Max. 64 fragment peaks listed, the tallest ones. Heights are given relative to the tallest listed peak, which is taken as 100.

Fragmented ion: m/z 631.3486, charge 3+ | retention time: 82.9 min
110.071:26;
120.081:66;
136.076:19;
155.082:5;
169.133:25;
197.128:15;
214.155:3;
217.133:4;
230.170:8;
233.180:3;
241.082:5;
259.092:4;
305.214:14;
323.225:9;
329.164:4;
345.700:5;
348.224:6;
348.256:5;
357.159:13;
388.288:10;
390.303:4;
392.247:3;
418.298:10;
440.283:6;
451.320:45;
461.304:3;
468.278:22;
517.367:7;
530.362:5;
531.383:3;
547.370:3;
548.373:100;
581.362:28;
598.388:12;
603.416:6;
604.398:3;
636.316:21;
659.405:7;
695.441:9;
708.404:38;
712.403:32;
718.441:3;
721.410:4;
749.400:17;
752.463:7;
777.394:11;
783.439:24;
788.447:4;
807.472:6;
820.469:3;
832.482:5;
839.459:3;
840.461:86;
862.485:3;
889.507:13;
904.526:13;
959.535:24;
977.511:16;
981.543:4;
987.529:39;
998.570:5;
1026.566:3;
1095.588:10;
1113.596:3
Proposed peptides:
- (+304.21)-SEDILDYGPFK(+304.21) (99%)
PTMs: a TMTpro tag on the N-terminus and a TMTpro tag on K11
Monoisotopic mass: 1891.0224 Da
Share of listed intensity explained: 29%
Bonds covered: 9 of 10
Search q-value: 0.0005
From protein: Dolichyl-diphosphooligosaccharide--protein glycosyltransferase subunit 1 (Rpn1, P07153)
Precursor neutral mass: 1891.024 Da
Residues whose order the peaks leave open: E2-D3
Assignments: {"y1": 451.320, "y2": 598.388, "y3": 695.441, "y3²⁺": 348.224, "y4": 752.463, "b1": 392.247, "b3": 636.316, "b4": 749.400, "b5": 862.485, "b6": 977.511, "y2-NH3": 581.362, "a4": 721.410, "immonium F": 120.081, "immonium Y": 136.076, "tag ion": 305.214}

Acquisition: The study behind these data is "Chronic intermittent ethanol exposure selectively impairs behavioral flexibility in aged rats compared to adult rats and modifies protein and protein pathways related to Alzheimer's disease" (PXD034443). The sample material stems from Rattus norvegicus. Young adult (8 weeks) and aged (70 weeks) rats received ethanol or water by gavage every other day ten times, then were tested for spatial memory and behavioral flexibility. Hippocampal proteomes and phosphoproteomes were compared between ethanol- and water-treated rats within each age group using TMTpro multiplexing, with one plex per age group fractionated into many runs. Sample conditions: material: hippocampus; time: young adult (8 weeks old at start); tmt mix: ethanol gavage and water gavage rats; fraction: 23. Enzyme used for proteolysis: trypsin. Note that the instrument was Q Exactive HF.